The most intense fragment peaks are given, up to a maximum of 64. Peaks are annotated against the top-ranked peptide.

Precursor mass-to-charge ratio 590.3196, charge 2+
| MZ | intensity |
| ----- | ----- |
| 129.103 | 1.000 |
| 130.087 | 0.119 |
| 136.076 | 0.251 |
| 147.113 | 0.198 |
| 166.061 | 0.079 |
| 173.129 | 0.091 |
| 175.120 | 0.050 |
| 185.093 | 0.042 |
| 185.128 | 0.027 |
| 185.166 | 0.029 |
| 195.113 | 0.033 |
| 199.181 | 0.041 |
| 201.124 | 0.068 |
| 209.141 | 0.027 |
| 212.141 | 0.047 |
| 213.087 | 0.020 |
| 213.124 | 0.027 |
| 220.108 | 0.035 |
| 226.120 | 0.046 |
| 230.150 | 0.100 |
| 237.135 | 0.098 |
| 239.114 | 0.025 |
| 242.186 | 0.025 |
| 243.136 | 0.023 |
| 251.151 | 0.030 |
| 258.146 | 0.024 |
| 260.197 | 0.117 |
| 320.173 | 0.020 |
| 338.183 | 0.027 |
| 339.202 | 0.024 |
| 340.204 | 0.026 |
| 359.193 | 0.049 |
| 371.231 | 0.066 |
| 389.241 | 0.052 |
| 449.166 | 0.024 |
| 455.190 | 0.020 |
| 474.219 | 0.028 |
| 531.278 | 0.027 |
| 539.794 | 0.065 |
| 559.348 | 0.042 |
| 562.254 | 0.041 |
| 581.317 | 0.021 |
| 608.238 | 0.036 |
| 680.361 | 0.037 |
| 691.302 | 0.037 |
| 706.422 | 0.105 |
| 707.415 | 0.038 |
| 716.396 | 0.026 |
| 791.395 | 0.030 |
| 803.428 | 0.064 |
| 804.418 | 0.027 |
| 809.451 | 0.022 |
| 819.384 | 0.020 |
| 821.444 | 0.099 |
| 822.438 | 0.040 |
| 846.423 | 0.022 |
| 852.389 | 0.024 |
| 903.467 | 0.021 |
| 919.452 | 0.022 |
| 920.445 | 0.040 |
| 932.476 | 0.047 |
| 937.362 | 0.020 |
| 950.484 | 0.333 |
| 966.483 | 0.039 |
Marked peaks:
147.113: y1 +K
260.197: y2 +L
389.241: y3 +E
559.348: y5 +GI
706.422: y6 +F
821.444: y7 +D
950.484: y8 +E
539.794: y9^2 +K
230.150: b2 +TK
359.193: b3 +E
474.219: b4 +D
791.395: b7 +FGI
920.445: b8 +E
129.103: y1-H2O
130.087: y1-NH3
242.186: y2-H2O
371.231: y3-H2O
803.428: y7-H2O
804.418: y7-NH3
932.476: y8-H2O
531.278: y9-NH3^2
212.141: b2-H2O
213.124: b2-NH3
581.317: precursor-H2O^2
449.166: EDFG internal
Matches:
- TKEDFGIELK, 99%
Precursor mass error: +5.4 ppm
Explained intensity: 63%
Bonds covered: 8 of 9
Order taken from the database: G6-I7

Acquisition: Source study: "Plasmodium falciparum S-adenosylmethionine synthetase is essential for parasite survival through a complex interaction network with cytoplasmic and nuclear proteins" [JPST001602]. Sample details: organism: Plasmodium falciparum; strain: NF54; extract: streptavidin pull-down of biotinylated proteins; method: nanoLC-MS/MS Orbitrap Exploris 480 DDA positive mode. Digestion enzyme: trypsin. The spectra were recorded with HCD fragmentation.